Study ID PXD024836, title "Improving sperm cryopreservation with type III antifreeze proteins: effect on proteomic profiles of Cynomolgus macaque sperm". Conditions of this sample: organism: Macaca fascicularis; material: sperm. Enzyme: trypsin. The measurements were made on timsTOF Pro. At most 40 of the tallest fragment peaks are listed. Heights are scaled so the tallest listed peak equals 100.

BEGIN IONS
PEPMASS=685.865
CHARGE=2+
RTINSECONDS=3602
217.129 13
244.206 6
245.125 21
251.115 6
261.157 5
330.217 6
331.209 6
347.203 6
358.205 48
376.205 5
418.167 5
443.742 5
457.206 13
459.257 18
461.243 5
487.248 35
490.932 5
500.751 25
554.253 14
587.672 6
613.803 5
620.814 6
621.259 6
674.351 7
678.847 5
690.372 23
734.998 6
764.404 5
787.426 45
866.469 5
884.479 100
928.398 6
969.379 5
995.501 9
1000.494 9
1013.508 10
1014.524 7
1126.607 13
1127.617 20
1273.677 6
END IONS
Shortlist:
#1 PFIEPPPFDLAK [0.90]
PTMs: none | Formula: C68H99N13O17 | Monoisotopic mass: 1369.7282 Da | Explained intensity: 70% | Backbone bonds with an ion: 6 of 11 | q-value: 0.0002 | Stretches of unproven order: P7-K12
Peaks accounted for: 217.13 (a2) | 245.13 (b2) | 261.16 (int FI) | 330.22 (a3) | 358.21 (b3) | 457.21 (int PPFD) | 459.26 (a4) | 487.25 (b4) | 554.25 (int PPPFD) | 690.37 (y6) | 787.43 (y7) | 866.47 (y8-H2O) | 884.48 (y8) | 995.50 (y9-H2O) | 1013.51 (y9) | 1126.61 (y10) | 1273.68 (y11)